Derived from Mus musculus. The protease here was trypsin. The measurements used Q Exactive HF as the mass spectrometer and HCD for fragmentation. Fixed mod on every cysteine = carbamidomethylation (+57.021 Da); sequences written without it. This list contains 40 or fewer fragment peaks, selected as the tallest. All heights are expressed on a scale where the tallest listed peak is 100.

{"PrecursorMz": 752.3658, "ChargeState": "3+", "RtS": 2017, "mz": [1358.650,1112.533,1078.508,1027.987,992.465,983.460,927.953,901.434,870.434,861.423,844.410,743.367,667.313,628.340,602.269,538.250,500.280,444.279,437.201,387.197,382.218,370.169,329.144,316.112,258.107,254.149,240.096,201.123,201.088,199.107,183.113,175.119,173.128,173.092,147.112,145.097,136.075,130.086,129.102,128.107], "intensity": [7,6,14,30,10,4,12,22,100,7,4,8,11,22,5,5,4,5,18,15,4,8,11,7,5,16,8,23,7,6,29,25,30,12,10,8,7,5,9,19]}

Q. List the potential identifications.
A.
#1 VTAEDPQRPSSSVGTDQLPDR (0.99)

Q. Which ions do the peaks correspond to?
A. 870.434 -> y16++; 1027.987 -> y19++; 173.128 -> a2; 183.113 -> b2-H2O; 175.119 -> y1; 201.123 -> b2; 628.340 -> y5; 901.434 -> y8; 254.149 -> b3-H2O; 387.197 -> y3; 1078.508 -> y20++; 927.953 -> y17++; 173.092 -> internal-TA; 992.465 -> y18++; 145.097 -> internal-TA-CO; 743.367 -> y6; 370.169 -> y3-NH3; 316.112 -> internal-AED; 201.088 -> internal-AE; 1358.650 -> y13; 861.423 -> y16-H2O++; 382.218 -> internal-PQR; 844.410 -> y7; 500.280 -> y4

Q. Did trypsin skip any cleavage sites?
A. None present.

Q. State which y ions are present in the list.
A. y1, y3, y4, y5, y6, y7, y8, y13, y16, y17, y18, y19 and y20.